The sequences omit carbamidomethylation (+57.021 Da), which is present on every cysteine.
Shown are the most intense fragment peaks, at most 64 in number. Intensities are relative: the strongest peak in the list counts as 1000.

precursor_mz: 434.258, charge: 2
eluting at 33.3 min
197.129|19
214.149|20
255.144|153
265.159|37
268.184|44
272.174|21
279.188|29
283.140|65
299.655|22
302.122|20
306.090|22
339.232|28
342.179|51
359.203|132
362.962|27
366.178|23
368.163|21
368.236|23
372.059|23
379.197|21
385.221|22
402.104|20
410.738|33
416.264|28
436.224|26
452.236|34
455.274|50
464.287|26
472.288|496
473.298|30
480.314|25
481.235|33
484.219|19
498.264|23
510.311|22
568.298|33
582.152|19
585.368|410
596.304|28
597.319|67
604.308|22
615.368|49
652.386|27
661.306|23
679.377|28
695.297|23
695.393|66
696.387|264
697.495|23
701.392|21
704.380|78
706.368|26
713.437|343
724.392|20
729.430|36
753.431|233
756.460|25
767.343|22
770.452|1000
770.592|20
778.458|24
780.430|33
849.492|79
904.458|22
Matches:
1. PGQIISPR [firm]
Molecular formula: C38H66N12O11; Calculated mass: 866.4974 Da; Cleavages seen: 6 of 7; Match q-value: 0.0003; Protein: DNA-directed RNA polymerase subunit beta' (rpoC, A5FIJ4); Residues the ladder does not order: P7-R8
Peak annotations:
272.17  y2+
359.20  y3+
472.29  y4+
585.37  y5+
713.44  y6+
770.45  y7+
283.14  b3+
342.18  y3-NH3+
753.43  y7-NH3+
379.20  b4-NH3+
255.14  a3+

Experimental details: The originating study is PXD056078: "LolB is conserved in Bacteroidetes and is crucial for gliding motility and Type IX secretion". The sample analysed here came from Flavobacterium johnsoniae. The proteins were cleaved with trypsin. The data come from timsTOF Pro.